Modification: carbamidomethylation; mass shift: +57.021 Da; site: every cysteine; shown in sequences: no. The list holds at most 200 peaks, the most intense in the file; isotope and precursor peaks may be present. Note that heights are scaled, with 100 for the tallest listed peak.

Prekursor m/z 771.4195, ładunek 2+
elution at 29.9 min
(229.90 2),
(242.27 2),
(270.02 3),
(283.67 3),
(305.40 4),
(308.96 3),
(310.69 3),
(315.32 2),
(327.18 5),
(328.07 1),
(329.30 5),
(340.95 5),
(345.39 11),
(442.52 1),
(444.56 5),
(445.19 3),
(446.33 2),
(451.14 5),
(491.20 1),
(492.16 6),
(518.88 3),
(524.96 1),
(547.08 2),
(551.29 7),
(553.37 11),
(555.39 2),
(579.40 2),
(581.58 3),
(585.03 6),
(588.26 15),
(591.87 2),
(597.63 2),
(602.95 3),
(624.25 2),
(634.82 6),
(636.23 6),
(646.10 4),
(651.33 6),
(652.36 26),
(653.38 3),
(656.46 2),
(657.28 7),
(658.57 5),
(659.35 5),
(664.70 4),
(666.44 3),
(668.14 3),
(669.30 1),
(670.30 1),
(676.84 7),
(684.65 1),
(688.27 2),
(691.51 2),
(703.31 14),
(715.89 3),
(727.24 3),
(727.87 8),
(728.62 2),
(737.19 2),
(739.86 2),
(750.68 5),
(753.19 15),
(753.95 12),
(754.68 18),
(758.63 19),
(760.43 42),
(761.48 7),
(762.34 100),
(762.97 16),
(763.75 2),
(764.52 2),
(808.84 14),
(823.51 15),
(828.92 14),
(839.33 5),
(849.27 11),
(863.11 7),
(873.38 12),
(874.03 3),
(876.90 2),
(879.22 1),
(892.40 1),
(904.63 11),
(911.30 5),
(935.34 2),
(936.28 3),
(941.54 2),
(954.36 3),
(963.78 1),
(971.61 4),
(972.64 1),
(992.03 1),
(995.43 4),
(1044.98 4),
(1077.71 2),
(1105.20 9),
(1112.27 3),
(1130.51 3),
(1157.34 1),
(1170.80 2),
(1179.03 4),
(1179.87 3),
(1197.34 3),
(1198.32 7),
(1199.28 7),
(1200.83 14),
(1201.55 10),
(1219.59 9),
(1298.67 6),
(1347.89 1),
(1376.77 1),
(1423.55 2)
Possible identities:
  QLVNDVLGDGSVTPK (confidence 0.99)
Formula: C66H112N18O24
Precursor mass error: +9.6 ppm
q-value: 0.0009
Protein: ABC transporter, substrate binding protein (lp_0201, F9UT08)
Position in protein: 331-345
Taxon: Lactiplantibacillus plantarum
Order not fixed by the main ion series: Q1-V3, N4-V6, G10-T13, P14-K15
Interpreted peaks:
  327.18 y3-H2O
  588.26 y6
  651.33 b6-H2O
  652.36 b6-NH3
  653.38 b6-NH3 13C
  703.31 y7
  760.43 y8
  761.48 y8 13C
  762.34 precursor-H2O^2+
  839.33 b8
  873.38 y9
  954.36 b9
  1201.55 y12
  1298.67 b13

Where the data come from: Sampled organism(s): Lactiplantibacillus plantarum WCFS1. Sample details: strain: WCFS1; material: culture supernatant proteins; medium: chemically defined medium; extract: TCA precipitation, SDS-PAGE gel slices; genotype: lgt deletion mutant; fraction: gel slice 5. Digestion protease: trypsin. The measurements used LTQ Orbitrap as the mass spectrometer and CID for fragmentation. Fragments were measured at unit resolution, so match them within 0.5 m/z.